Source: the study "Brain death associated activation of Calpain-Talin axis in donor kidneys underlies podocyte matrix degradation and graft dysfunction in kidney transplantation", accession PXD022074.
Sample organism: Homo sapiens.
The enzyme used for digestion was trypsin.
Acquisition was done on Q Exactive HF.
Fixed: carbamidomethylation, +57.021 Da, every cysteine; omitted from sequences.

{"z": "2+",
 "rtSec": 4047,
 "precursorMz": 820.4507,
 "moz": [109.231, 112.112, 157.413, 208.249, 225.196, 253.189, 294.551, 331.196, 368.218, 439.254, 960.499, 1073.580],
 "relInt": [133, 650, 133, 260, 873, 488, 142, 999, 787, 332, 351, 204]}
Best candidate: (+26.02)-LLDAQLSTGGIVDPSK
Match probability: 0.40
Runners-up: none in contention
Matched peaks: {"112.112": "a1", "225.196": "a2", "253.189": "b2", "331.196": "y3", "368.218": "b3", "439.254": "b4", "960.499": "y10", "1073.580": "y11"}